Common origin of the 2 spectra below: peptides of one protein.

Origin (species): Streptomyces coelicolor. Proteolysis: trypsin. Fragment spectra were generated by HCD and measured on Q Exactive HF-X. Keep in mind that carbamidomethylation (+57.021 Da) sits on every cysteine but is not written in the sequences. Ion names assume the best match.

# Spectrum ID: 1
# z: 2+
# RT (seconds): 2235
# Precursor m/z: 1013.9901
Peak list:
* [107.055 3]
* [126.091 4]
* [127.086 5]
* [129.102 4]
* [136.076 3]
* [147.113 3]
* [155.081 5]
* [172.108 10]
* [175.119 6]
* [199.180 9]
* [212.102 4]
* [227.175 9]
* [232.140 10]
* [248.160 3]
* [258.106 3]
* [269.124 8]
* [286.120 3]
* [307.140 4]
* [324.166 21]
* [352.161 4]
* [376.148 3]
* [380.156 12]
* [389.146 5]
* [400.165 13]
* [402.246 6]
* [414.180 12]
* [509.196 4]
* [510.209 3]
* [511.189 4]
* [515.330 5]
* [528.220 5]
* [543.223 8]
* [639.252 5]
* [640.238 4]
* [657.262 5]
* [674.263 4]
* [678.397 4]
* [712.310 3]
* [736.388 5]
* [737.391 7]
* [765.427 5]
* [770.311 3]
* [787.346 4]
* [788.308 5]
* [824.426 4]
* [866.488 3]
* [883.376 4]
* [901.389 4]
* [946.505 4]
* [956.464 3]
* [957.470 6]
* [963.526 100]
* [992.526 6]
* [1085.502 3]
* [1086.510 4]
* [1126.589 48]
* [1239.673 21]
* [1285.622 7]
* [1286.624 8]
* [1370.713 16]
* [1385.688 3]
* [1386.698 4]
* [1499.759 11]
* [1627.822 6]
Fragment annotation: y1 175.119; y2 232.140; y3 402.246; y4 515.330; y5 678.397; y6 765.427; y8 963.526; y9 1126.589; y10 1239.673; y11 1370.713; y12 1499.759; y13 1627.822; b3 212.102; b4 269.124; b5 400.165; b6 528.220; b7 657.262; b8 788.308; b9 901.389; y8-NH3 946.505; b6-H2O 510.209; b7-H2O 639.252; b7-NH3 640.238; b9-H2O 883.376; internal GP-CO 127.086; internal GP 155.081; internal PGM 286.120; internal MQE 389.146; internal PGMQ 414.180; internal PGMQE 543.223; internal PGMQEM 674.263; K(ac)-NH3 immonium 126.091; Y immonium 136.076
Interpretation: GGPGMQEMLYPTSYLK(+42.01)GR
Posterior probability: 99%
Alternatives: none close

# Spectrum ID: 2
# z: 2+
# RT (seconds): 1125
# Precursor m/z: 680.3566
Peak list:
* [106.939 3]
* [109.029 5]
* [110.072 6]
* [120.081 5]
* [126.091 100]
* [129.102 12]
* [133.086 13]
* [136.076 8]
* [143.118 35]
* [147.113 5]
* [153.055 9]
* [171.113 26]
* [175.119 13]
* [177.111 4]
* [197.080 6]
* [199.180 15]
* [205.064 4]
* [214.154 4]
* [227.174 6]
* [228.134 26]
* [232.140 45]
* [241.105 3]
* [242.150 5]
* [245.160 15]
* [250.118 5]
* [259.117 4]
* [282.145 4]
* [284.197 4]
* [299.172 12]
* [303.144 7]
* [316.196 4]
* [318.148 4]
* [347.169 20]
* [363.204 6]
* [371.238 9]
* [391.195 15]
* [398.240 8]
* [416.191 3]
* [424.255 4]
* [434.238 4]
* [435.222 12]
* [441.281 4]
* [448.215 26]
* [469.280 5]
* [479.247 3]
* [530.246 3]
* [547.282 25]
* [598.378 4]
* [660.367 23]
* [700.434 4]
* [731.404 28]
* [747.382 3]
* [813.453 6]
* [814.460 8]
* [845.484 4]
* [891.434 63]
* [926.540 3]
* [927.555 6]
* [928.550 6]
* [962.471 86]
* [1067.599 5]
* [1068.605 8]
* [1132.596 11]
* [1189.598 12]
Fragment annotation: y1 175.119; y2 232.140; y3 347.169; y4 448.215; y5 547.282; y6 660.367; y7 731.404; y8 891.434; y9 962.471; y11 1189.598; b2 171.113; b3 228.134; b4 398.240; b5 469.280; a2 143.118; a5 441.281; internal K(+42.01)A-CO 214.154; internal K(+42.01)A 242.150; internal ALV 284.197; internal GK(+42.01)A 299.172; K(ac)-NH3 immonium 126.091
Interpretation: GLGK(+42.01)ACALVTDGR
Posterior probability: 99%
Alternatives: none close

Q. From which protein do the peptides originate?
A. Dihydroxy-acid dehydratase (ilvD, O69198).

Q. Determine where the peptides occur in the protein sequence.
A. GGPGMQEMLYPTSYLKGR (491-508), GLGKACALVTDGR (509-521).

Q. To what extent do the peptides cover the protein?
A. 5% coverage, from 31 of 617 residues.